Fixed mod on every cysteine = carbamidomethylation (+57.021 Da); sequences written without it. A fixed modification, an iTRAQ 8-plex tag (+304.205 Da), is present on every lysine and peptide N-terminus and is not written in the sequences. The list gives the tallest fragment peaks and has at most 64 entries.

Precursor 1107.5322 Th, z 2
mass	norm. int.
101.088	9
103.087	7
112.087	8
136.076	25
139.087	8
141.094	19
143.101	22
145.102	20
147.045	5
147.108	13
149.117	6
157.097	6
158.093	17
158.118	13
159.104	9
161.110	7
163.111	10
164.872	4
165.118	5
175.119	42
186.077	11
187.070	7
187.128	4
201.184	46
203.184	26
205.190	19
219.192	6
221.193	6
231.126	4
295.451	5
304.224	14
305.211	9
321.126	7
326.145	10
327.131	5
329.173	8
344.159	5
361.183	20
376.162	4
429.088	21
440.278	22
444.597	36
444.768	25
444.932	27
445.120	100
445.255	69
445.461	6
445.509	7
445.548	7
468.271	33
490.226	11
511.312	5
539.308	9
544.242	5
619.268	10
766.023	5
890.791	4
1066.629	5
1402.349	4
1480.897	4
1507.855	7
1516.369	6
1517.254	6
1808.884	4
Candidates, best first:
* YAM[Oxidation]M[Oxidation]QDKSEEGER (very high, 99%)
PTMs: oxidation on M3 and oxidation on M4; Chemical formula: C77[13C]14H148N24[15N]2O33S2; Calculated monoisotopic mass: 2213.0554 Da; Error: -2.5 ppm; Matched intensity: 23%; Bond coverage: 6 of 12; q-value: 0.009; Order taken from the database: M3-S8, G11-E12
Ion assignments: imm R-NH3 (112.087); imm Y (136.076); y(1)-NH3 (158.093); y(1) (175.119); intact tag (305.211); y(3)-NH3 (344.159); y(3) (361.183); a(1) (440.278); b(1) (468.271); y(4) (490.226); b(2) (539.308); y(5) (619.268)

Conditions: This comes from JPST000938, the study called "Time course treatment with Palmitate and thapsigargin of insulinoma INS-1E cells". Sample source (organism): Rattus rattus. Conditions of this sample: material: INS-1E insulinoma cells; strain: INS-1E. The digesting enzyme was trypsin. Which instrument and fragmentation? LTQ Orbitrap Velos and HCD.